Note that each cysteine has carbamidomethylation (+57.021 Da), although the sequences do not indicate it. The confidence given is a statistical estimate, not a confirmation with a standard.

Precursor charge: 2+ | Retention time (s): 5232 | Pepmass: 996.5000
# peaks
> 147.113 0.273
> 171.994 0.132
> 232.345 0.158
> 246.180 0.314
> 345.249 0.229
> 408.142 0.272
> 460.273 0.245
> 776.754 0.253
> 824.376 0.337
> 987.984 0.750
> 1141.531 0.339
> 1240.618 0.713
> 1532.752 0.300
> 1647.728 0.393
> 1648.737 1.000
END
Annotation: [(147.113, "y1"), (246.180, "y2"), (345.249, "y3"), (408.142, "int(YED)"), (460.273, "y4"), (824.376, "b14++"), (987.984, "parent-NH3++"), (1141.531, "b10"), (1240.618, "b11"), (1647.728, "b14")]
Call: EVNSERPVTEVYEDVVK
Conf.: 0.90
Precursor mass error: +0.3 ppm
Cleavages seen: 6 of 16
Protein match: UMP-CMP kinase 1 (C29F7.3, O17622)
Protein positions: 167-183
Organism: Caenorhabditis elegans
Residues whose order the peaks leave open: E1-E10, Y12-E13

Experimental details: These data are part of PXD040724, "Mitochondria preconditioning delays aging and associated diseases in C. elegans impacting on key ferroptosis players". Derived from Caenorhabditis elegans. About 4000 worms per sample lysed with a TissueLyser II, in-solution tryptic digestion, micro-SPE clean-up, LC-MS/MS on a Q Exactive. Recorded for this sample: material: whole worms; extract: tryptic digest of worm lysate. The proteins underwent trypsin digestion. Spectra from Q Exactive.